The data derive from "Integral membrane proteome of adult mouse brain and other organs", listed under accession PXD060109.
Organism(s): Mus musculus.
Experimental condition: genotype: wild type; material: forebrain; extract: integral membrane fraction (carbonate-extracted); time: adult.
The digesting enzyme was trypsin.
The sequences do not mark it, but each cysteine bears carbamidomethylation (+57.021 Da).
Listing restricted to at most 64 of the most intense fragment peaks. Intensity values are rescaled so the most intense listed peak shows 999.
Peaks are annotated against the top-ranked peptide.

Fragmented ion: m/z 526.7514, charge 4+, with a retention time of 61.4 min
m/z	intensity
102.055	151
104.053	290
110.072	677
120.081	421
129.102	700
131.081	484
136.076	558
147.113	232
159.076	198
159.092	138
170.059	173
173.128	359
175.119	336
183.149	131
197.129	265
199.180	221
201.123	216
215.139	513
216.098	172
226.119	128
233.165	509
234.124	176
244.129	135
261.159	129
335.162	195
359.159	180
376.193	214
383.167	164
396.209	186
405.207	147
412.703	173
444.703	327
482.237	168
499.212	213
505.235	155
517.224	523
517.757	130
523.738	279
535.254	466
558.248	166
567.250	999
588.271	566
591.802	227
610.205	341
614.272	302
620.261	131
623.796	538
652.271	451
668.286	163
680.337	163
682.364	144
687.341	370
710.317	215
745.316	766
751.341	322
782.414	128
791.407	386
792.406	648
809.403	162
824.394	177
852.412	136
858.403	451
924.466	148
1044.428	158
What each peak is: {"175.119": "y1 +R", "376.193": "y4 +GSG", "505.235": "y5 +E", "652.271": "y6 +M(+15.99)", "751.341": "y7 +V", "444.703": "y8²⁺ +H", "523.738": "y10²⁺ +GT", "567.250": "y11²⁺ +S", "623.796": "y12²⁺ +L", "680.337": "y13²⁺ +L", "159.076": "b2 +SA", "517.224": "b5 +DKD", "614.272": "b6 +P", "745.316": "b7 +M", "858.403": "b8 +L", "588.271": "y6-CH4SO", "687.341": "y7-CH4SO", "824.394": "y8-CH4SO", "412.703": "y8-CH4SO²⁺", "535.254": "y11-CH4SO²⁺", "558.248": "y11-H2O²⁺", "499.212": "b5-H2O", "131.081": "a2", "173.128": "internal-LS-CO", "201.123": "internal-LS", "244.129": "internal-DK", "383.167": "internal-SGTH", "102.055": "Imm-E", "104.053": "Imm-M", "110.072": "Imm-H"}
Assignment: SADKDPMLLSGTHVM(+15.99)EGSGR
Reliability: 99%
Not ruled out: none in contention
Calculated monoisotopic mass: 2102.9725 Da | Matched intensity: 56% | Measured neutral mass: 2102.976 Da